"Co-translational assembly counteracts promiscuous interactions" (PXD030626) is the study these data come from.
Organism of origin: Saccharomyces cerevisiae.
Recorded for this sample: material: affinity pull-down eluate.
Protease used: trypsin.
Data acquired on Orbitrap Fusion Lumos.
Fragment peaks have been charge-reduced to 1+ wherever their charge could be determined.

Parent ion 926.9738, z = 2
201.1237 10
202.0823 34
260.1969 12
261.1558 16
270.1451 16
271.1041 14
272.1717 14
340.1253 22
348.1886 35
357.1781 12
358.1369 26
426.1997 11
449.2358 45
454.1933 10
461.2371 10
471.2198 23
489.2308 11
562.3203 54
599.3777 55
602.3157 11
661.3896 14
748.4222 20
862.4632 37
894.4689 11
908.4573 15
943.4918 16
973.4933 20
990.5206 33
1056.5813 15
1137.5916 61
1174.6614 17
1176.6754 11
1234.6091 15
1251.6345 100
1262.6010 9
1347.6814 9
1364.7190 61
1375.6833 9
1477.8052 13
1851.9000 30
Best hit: NSSSLLNFQNSVLTSNK 0.99
Mods: none; Calculated monoisotopic mass: 1851.9327 Da; Precursor mass error: +0.2 ppm; Bond coverage: 13 of 16; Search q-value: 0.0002; Protein match: SRP-independent targeting protein 1 (SND1, Q04007); Residues: 308-324; Order not shown by the fragments: N1-S2, N16-K17
Marked peaks:
201.1237 10 internal-SL
202.0823 34 b2
260.1969 12 ?
261.1558 16 y2
270.1451 16 ?
271.1041 14 b3-H2O
272.1717 14 ?
340.1253 22 ?
348.1886 35 y3
357.1781 12 ?
358.1369 26 b4-H2O
426.1997 11 ?
449.2358 45 y4
454.1933 10 ?
461.2371 10 a5
471.2198 23 b5-H2O
489.2308 11 b5
562.3203 54 y5
599.3777 55 ?
602.3157 11 b6
661.3896 14 y6
748.4222 20 y7
862.4632 37 y8
894.4689 11 ?
908.4573 15 ?
943.4918 16 ?
973.4933 20 y9-NH3
990.5206 33 y9
1056.5813 15 ?
1137.5916 61 y10
1174.6614 17 ?
1176.6754 11 ?
1234.6091 15 y11-NH3
1251.6345 100 y11
1262.6010 9 ?
1347.6814 9 y12-NH3
1364.7190 61 y12
1375.6833 9 ?
1477.8052 13 y13
1851.9000 30 ?